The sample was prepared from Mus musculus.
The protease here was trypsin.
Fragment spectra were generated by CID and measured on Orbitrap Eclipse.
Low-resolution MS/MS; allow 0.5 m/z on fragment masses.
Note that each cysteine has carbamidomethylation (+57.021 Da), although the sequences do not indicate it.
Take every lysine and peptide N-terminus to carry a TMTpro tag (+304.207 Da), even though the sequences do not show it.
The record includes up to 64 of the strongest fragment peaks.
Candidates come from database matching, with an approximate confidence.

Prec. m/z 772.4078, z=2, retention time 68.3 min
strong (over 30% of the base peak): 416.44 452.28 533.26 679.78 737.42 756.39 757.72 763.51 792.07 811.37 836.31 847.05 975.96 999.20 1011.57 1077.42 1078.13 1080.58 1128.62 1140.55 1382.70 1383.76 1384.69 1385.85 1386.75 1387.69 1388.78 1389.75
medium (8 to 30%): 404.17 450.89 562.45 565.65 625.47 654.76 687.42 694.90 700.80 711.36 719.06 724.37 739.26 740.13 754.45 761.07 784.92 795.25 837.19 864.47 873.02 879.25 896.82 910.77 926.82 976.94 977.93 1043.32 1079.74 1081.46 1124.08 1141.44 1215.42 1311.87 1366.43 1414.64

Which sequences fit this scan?
VEFGVYESGPR (prob. 99%)

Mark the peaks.
| m/z | ion |
|---|---|
| 404.17 | b1 |
| 416.44 | y4 |
| 533.26 | b2 |
| 737.42 | b4 |
| 763.51 | parent-H2O^2+ |
| 836.31 | b5 |
| 837.19 | b5 M+1 |
| 864.47 | y8 |
| 1011.57 | y9 |
| 1128.62 | b7 |
| 1140.55 | y10 |
| 1141.44 | y10 M+1 |

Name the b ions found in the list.
b1, b2, b4, b5 and b7.

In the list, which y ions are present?
y4, y8, y9 and y10.

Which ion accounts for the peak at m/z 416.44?
m/z 416.44 is y4: the last 4 residues (SGPR), charge 1+.